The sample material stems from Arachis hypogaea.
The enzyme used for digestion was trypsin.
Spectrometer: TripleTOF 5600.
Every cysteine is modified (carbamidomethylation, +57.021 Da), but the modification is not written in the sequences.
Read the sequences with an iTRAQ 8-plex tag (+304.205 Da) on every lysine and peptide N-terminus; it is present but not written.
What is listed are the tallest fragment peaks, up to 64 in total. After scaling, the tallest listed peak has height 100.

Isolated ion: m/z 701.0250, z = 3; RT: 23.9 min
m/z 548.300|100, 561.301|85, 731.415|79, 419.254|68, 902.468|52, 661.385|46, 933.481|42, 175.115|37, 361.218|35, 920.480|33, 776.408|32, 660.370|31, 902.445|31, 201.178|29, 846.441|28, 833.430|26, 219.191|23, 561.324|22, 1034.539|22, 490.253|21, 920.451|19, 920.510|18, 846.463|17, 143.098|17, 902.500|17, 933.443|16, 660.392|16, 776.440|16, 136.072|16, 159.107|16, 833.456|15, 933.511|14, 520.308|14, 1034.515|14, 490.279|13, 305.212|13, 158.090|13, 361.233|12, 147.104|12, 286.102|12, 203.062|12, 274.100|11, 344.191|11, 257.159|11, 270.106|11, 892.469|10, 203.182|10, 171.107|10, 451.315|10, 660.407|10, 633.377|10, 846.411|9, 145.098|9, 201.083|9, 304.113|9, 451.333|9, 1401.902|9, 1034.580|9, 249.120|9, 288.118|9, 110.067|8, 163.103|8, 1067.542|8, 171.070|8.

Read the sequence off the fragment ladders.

The precursor sits at m/z 701.0250 with charge 3+, so the neutral mass is 2100.053 Da.

Take water plus a proton (19.018) as the start and read the y series from the C-terminus:
y? 361.218: +342.200 = a gap that could be R + W
y? 490.253: +129.035 = E
y? 561.301: +71.048 = A
y? 660.370: +99.069 = V
y? 731.415: +71.045 = A
y? 846.441: +115.026 = D
y? 933.481: +87.040 = S
y? 1034.515: +101.034 = T
From: last y ion; to: whole peptide (MH+); difference: 1066.55 = a stretch of undetermined residues

b ladder from the N-terminus, baseline proton = 1.007:
b1 419.254: +418.247 = N with the terminal +304.21
b2 548.300: +129.046 = E
b3 661.385: +113.085 = L/I
b4 776.408: +115.023 = D
b5 833.430: +57.022 = G
b6 920.451: +87.021 = S

From b 920.451, y 1034.515 and the neutral mass: 147.10 = F

What the steps support is NELDGSFTSDAVAE{342.200}; they leave the rest open. L = Leu or Ile.

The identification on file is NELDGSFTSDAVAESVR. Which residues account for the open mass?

The gap of 342.200 is SVR, calculated 342.202.
Calculated mass 2100.028 Da; observed 2100.053 Da.

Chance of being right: 99%
Fragment matches:
| m/z | ion |
|---|---|
| 361.218 | y_3 |
| 490.253 | y_4 |
| 561.301 | y_5 |
| 660.370 | y_6 |
| 731.415 | y_7 |
| 846.441 | y_8 |
| 933.481 | y_9 |
| 1034.515 | y_10 |
| 419.254 | b_1 |
| 548.300 | b_2 |
| 661.385 | b_3 |
| 776.408 | b_4 |
| 833.430 | b_5 |
| 920.451 | b_6 |
| 1067.542 | b_7 |
| 158.090 | y_1-NH3 |
| 257.159 | y_2-NH3 |
| 344.191 | y_3-NH3 |
| 902.445 | b_6-H2O |
| 520.308 | a_2 |
| 633.377 | a_3 |
| 892.469 | a_6 |
| 286.102 | internal TSD-H2O |
| 288.118 | internal AES |
| 304.113 | internal TSD |
| 305.212 | tag ion |